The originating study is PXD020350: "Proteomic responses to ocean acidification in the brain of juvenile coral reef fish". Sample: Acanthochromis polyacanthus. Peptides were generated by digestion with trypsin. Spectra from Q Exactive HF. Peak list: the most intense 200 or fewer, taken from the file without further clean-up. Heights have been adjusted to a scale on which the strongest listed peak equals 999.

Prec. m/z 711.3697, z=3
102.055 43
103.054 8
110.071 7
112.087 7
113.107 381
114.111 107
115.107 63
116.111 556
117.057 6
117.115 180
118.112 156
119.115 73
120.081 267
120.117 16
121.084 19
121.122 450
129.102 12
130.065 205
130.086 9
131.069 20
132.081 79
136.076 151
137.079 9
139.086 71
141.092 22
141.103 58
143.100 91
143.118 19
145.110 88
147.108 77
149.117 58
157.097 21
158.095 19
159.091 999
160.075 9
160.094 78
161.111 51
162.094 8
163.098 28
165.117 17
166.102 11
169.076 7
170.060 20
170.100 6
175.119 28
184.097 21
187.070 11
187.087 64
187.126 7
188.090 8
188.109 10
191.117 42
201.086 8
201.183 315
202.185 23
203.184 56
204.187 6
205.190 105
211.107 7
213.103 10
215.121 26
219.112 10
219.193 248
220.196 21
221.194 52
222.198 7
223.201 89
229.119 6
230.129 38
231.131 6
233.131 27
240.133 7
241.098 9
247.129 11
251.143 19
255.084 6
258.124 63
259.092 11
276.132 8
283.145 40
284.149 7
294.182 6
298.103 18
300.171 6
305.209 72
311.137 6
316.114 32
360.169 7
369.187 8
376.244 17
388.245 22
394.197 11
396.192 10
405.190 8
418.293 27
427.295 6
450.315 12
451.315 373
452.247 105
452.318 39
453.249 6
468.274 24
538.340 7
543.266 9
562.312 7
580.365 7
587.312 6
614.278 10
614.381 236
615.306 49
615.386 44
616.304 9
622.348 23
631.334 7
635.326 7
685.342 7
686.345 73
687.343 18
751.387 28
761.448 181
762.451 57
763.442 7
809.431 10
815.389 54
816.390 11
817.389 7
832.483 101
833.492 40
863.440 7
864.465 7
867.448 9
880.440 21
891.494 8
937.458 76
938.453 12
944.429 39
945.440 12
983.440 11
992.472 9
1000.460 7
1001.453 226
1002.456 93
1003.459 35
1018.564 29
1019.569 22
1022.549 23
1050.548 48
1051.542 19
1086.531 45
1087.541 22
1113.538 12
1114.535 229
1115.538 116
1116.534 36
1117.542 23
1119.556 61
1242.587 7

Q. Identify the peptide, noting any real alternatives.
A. (itraq8)-M(ox)YAEEGLWAFYK(itraq8) (0.99)

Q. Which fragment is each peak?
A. y1 = 451.32, y2 = 614.38, y3 = 761.45, y4 = 832.48, y5 = 1018.56, b1 = 452.25, b2 = 615.31, b3 = 686.35, b4 = 815.39, b5 = 944.43, b6 = 1001.45, b7 = 1114.54, b3-CH4SO = 622.35, b4-CH4SO = 751.39, b6-CH4SO = 937.46, b6-H2O = 983.44, a2 = 587.31, int EG = 187.07, int AF-CO = 191.12, int AE = 201.09, int AF = 219.11, int WA-CO = 230.13, int WA = 258.12, int EE = 259.09, int FY-CO = 283.15, int EEG-H2O = 298.10, int LW = 300.17, int FY = 311.14, int EEG = 316.11, int WAF = 405.19, Imm-E = 102.06, Imm-Y = 136.08, Imm-W = 159.09, whole tag = 305.21, reporter ion = 113.11, reporter ion = 114.11, reporter ion = 115.11, reporter ion = 116.11, reporter ion = 117.12, reporter ion = 118.11, reporter ion = 119.12, reporter ion = 120.12, reporter ion = 121.12, Imm-Y isotope = 137.08, Imm-W isotope = 160.09, int WA-CO isotope = 231.13, int FY-CO isotope = 284.15, y1 isotope = 452.32, b1 isotope = 453.25, y2 isotope = 615.39, b2 isotope = 616.30, b3 isotope = 687.34, y3 isotope = 762.45, b4 isotope = 816.39, b4 2nd isotope = 817.39, y4 isotope = 833.49, b6-CH4SO isotope = 938.45, b5 isotope = 945.44, b6 isotope = 1002.46, b6 2nd isotope = 1003.46, y5 isotope = 1019.57, b7 isotope = 1115.54, b7 2nd isotope = 1116.53, b7 3rd isotope = 1117.54